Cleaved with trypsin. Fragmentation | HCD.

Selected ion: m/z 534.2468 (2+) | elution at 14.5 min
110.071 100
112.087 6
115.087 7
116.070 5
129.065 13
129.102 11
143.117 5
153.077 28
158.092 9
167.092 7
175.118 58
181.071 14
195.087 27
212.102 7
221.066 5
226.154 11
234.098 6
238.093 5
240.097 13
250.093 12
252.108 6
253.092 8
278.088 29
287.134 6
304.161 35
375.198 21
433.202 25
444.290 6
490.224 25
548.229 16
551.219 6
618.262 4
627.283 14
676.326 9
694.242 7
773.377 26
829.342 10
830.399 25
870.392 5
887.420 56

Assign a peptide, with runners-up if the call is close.
[+43.0058]-HGGPKDEER (0.99)

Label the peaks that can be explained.
y1 175.118, y2 304.161, y3 433.202, y4 548.229, y5 676.326, y6 773.377, y7 830.399, y8 887.420, b1 181.071, b2 238.093, y1-NH3 158.092, y2-NH3 287.134, y8-NH3 870.392, b6-NH3 618.262, a1 153.077, internal-GGP 212.102, internal-PK 226.154, immonium H 110.071, immonium R-NH3 112.087

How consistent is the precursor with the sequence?
theoretical_mz=534.2469; error=-0.1 ppm.

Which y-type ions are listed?
y1, y2, y3, y4, y5, y6, y7 and y8.

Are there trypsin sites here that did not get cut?
1: after K5.